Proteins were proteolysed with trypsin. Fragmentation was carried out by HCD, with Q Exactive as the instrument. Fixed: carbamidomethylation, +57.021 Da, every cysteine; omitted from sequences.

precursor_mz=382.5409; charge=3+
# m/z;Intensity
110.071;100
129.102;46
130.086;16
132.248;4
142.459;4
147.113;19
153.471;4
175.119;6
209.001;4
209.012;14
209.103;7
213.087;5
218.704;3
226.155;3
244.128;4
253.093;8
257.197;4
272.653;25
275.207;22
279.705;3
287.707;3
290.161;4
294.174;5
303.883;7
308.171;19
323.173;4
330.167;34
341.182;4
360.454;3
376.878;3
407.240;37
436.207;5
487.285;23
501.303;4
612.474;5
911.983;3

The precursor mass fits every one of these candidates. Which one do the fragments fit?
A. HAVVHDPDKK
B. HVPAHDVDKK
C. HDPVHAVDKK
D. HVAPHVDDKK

Answer: A

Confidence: 99%
Ion assignments:
y1	147.11
y2	275.21
y4	487.29
b2	209.10
b3	308.17
b4	407.24
b5++	272.65
b6++	330.17
b8++	436.21
y1-H2O	129.10
y1-NH3	130.09
y2-H2O	257.20
b3-H2O	290.16
int DP	213.09
int DK	244.13
int HD	253.09
int PDK	341.18
imm(H)	110.07